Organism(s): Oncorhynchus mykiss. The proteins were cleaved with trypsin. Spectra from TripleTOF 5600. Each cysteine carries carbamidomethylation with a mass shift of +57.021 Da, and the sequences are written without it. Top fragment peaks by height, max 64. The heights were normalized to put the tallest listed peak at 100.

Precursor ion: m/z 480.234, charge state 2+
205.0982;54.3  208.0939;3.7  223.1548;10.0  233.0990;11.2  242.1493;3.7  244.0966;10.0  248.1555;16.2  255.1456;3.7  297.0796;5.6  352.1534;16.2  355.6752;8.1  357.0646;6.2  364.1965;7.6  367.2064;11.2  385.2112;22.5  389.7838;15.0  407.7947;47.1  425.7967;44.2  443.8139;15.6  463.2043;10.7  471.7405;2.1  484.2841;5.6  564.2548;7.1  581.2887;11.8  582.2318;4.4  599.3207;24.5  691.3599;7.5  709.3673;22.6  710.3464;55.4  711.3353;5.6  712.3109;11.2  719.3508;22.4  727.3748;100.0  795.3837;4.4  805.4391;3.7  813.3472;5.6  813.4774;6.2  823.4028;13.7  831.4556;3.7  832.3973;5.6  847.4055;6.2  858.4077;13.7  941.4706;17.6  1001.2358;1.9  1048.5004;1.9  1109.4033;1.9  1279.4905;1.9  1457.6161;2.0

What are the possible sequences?
TMQDVHTK, probability 0.99

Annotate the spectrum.
205.0982: a2; 233.0990: b2; 355.6752: y6-NH3++; 364.1965: y6++; 367.2064: y3-H2O; 484.2841: y4; 599.3207: y5; 709.3673: y6-H2O; 710.3464: y6-NH3; 712.3109: b6; 727.3748: y6; 813.3472: b7; 858.4077: y7

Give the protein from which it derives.
Caveolin (LOC110524368, A0A8C7QDM2), residues 44 to 51 (other genes whose proteins hold it: 2).

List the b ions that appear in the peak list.
b2, b6 and b7.

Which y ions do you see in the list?
y4, y5, y6 and y7.

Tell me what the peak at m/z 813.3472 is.
For m/z 813.3472, the assignment is b7: the first 7 residues (TMQDVHT), charge 1+.